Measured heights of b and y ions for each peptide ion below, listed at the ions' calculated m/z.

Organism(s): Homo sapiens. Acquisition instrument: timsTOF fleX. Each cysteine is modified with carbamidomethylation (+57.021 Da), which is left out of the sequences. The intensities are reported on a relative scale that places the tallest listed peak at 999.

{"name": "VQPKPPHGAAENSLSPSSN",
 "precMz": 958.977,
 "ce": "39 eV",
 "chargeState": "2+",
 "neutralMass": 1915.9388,
 "x": [404.178, 453.282, 491.210, 784.446, 805.369, 912.505, 1076.485, 1426.744],
 "I": [999, 610, 862, 579, 610, 610, 673, 946],
 "label": ["y4", "b4", "y5", "b7", "y8", "b9", "y11", "b14"]}

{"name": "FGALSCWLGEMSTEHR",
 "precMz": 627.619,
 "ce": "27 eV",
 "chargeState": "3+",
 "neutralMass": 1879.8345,
 "x": [205.097, 276.134, 389.218, 473.706, 476.250, 530.248, 542.268, 623.288, 629.300, 636.281, 703.303, 746.819, 803.361, 822.360, 838.880, 867.390, 946.405, 992.466, 1059.489, 1121.508],
 "I": [811, 827, 524, 655, 524, 508, 819, 884, 852, 606, 999, 941, 557, 246, 410, 729, 295, 369, 188, 180],
 "label": ["b2", "b3", "b4", "y8^2+", "b5", "y9^2+", "y4", "y10^2+", "y5", "b6", "y11^2+", "y12^2+", "y13^2+", "b7", "y14^2+", "y15^2+", "y8", "b9", "y9", "b10"]}

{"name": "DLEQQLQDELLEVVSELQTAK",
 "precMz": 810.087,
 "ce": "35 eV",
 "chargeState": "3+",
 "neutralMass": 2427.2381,
 "x": [229.118, 447.256, 486.219, 487.779, 560.340, 614.278, 689.383, 727.362, 776.415, 851.449, 855.421, 875.483, 974.552, 1099.490, 1103.594, 1212.574, 1216.678, 1454.701],
 "I": [580, 226, 290, 400, 600, 877, 819, 309, 290, 632, 187, 806, 999, 380, 625, 432, 458, 574],
 "label": ["b2", "y4", "b4", "y9^2+", "y5", "b5", "y6", "b6", "y7", "y15^2+", "b7", "y8", "y9", "b9", "y10", "b10", "y11", "b12"]}

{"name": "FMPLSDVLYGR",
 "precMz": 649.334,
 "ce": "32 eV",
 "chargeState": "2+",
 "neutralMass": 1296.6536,
 "x": [232.140, 395.204, 489.253, 508.288, 576.285, 607.356, 722.383, 790.380, 809.415, 903.464, 922.499, 1019.552, 1066.528],
 "I": [427, 435, 243, 256, 316, 137, 295, 43, 999, 47, 636, 546, 265],
 "label": ["y2", "y3", "b4", "y4", "b5", "y5", "y6", "b7", "y7", "b8", "y8", "y9", "b9"]}

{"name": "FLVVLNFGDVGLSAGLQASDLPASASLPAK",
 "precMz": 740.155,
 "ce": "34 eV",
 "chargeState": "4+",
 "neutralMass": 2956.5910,
 "x": [315.203, 360.228, 421.243, 515.319, 572.381, 586.356, 614.333, 673.388, 678.362, 686.424, 744.425, 763.415, 798.933, 833.492, 841.478, 842.449, 890.513, 898.991, 927.502, 954.562, 977.036, 1005.540, 1069.589, 1104.609, 1156.621, 1161.630, 1227.658, 1274.714, 1355.717, 1489.805],
 "I": [318, 225, 999, 492, 328, 67, 425, 359, 671, 246, 348, 379, 528, 318, 819, 420, 169, 548, 287, 282, 364, 102, 261, 364, 56, 312, 471, 138, 246, 230],
 "label": ["y3", "b3", "y9^2+", "y5", "b5", "y6", "y13^2+", "y7", "y14^2+", "b6", "y8", "y16^2+", "y17^2+", "b7", "y9", "y18^2+", "b8", "y19^2+", "y20^2+", "y10", "y21^2+", "b9", "y11", "b10", "y12", "b11", "y13", "b12", "y14", "b15"]}

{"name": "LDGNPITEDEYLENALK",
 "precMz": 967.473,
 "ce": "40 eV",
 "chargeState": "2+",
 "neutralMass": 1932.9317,
 "x": [400.183, 445.277, 497.235, 574.320, 610.320, 687.404, 711.367, 840.410, 850.467, 1094.536, 1223.579, 1324.627, 1534.764],
 "I": [702, 746, 758, 790, 911, 209, 527, 736, 604, 538, 274, 999, 132],
 "label": ["b4", "y4", "b5", "y5", "b6", "y6", "b7", "b8", "y7", "y9", "y10", "y11", "y13"]}